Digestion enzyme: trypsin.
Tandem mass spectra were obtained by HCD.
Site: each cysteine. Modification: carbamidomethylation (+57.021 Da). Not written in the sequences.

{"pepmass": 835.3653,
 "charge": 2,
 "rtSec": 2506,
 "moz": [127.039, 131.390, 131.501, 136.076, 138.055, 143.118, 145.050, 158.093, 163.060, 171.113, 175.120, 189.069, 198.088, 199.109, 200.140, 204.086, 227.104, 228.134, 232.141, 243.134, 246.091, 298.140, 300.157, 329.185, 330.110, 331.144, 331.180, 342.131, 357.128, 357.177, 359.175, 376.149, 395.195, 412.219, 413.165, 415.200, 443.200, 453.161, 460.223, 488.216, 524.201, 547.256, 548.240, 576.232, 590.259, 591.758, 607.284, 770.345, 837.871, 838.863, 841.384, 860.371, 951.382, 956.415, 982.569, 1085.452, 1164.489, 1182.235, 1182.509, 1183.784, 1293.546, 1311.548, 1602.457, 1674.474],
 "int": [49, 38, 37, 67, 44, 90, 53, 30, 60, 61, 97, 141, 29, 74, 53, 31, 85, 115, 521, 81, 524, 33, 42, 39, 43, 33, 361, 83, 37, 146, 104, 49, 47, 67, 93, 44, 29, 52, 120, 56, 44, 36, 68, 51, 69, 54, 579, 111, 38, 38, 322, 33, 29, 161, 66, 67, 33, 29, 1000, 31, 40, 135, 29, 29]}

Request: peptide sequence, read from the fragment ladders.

The neutral mass of the precursor (m/z 835.3653, 2+) is 1668.716 Da.

We read the y series from the C-terminus, starting from water plus a proton (19.018):
y1 175.120: +156.102 = R
y2 232.141: +57.021 = G
y? 607.284: +375.143 = a gap, left open
y? 770.345: +163.061 = Y
y? 841.384: +71.039 = A
y? 956.415: +115.031 = D
y? 1085.452: +129.037 = E
y? 1182.509: +97.057 = P
y? 1311.548: +129.039 = E
Mass difference, last y ion to MH+: 358.18 = a gap, left open

For the b series, read from the N-terminus and start from a proton (1.007):
b2 189.069: +188.062 = a gap that may be G + M, or S + T (this step gives no order)
b3 246.091: +57.022 = G
b4 359.175: +113.084 = L/I
b5 488.216: +129.041 = E

Partial sequence: [188.062 Da]GLEPEDAY[375.143 Da]GR. Any L could be I.

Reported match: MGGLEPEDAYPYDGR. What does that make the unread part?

188.062 Da is MG, whose residues add up to 188.062.
375.143 Da is PYD, whose residues add up to 375.143.
Calculated mass 1668.709 Da; observed 1668.716 Da.

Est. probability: 99%
Annotated peaks:
y10: 1182.509
y5: 607.284
b3: 246.091
y2: 232.141
a4: 331.180
y7: 841.384
y8: 956.415
int(GGLE): 357.177
b2: 189.069
y11: 1311.548
a5: 460.223
int(GGL): 228.134
y6: 770.345
b4: 359.175
y1: 175.120
int(PEDA): 413.165
int(GL-CO): 143.118
int(EP): 227.104
int(PED): 342.131
int(LE): 243.134
int(EP-CO): 199.109
y5-NH3: 590.259
y9: 1085.452
Y immonium: 136.076
int(GL): 171.113
b5: 488.216
y10++: 591.758
int(PEDAY): 576.232
int(PYD): 376.149
int(GLE): 300.157
y11-H2O: 1293.546
y10-H2O: 1164.489
y1-NH3: 158.093